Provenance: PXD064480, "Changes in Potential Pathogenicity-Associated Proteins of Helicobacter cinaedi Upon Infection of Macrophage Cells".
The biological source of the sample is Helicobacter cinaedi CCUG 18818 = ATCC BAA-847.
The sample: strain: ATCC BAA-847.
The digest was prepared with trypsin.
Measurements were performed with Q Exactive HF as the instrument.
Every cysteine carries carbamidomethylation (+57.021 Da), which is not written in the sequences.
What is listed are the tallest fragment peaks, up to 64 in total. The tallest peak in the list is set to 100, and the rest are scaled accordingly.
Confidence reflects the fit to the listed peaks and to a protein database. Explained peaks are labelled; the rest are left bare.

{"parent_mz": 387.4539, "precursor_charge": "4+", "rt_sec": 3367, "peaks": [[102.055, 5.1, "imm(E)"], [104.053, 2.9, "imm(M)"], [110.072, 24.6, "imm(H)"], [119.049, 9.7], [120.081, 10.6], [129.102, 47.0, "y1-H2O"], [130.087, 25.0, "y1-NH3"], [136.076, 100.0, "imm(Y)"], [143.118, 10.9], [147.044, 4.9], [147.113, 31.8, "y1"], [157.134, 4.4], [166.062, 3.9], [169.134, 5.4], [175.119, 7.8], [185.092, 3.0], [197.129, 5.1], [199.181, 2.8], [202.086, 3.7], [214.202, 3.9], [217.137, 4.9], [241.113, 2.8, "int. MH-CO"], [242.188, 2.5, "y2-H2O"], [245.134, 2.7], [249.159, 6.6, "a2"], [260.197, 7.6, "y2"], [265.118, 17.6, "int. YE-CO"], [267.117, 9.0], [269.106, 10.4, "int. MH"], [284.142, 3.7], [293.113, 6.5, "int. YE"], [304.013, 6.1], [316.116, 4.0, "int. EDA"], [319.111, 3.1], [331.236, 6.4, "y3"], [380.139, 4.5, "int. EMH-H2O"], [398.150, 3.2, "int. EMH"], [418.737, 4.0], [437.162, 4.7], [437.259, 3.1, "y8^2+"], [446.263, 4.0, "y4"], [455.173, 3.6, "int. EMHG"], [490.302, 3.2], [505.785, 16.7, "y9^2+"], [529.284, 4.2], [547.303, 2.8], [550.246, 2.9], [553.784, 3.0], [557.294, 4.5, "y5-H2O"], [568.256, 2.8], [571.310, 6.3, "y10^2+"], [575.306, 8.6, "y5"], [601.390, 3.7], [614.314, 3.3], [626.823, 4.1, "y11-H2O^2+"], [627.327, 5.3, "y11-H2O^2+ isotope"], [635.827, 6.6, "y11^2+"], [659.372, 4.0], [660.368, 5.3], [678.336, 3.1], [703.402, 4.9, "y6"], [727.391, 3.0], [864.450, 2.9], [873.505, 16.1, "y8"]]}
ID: IYEMHGLKEDALK
Est. probability: 0.99
Modified residues: none
Formula: C69H111N17O21S
Theoretical neutral mass: 1545.7861 Da
Mass error: +0.2 ppm
Share of listed intensity explained: 71%
Backbone bonds with an ion: 10 of 12
Residues whose order the peaks leave open: I1-Y2, G6-L7